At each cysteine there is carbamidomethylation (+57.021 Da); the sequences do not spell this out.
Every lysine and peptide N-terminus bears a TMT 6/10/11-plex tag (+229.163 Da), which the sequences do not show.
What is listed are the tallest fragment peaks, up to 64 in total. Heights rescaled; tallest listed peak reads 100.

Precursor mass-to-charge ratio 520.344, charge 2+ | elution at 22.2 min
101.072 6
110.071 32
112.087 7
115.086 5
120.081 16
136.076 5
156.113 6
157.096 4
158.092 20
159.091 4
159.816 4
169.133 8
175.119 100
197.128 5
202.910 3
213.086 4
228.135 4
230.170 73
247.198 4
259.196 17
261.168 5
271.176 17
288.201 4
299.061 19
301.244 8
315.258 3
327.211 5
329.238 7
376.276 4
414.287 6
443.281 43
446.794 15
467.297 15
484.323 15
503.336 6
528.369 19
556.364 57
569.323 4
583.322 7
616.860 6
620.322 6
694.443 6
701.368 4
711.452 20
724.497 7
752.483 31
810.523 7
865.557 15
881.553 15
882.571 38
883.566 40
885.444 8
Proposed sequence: VNIPVLR, firm, 98%
Modified residues: only the fixed ones
Elemental formula: C45[13C]4H87N12[15N]O11
Calculated mass: 1038.6753 Da
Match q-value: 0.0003
Peak annotations: 112.087 (immonium R-NH3); 158.092 (y1-NH3); 169.133 (int(PV-CO)); 175.119 (y1); 197.128 (int(PV)); 228.135 (int(NI)); 230.170 (whole tag); 271.176 (y2-NH3); 288.201 (y2); 301.244 (a1); 329.238 (b1); 443.281 (b2); 467.297 (y4-NH3); 484.323 (y4); 528.369 (a3); 556.364 (b3); 711.452 (y6); 752.483 (b5)

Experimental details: This one is from Qipengyuania flava. Conditions of this sample: strain: 21-3; genome: CP032228; material: cells; genotype: wild type; medium: 2216E marine broth in artificial seawater. The proteins were cleaved with trypsin. Instrument and fragmentation method: Q Exactive Plus, HCD.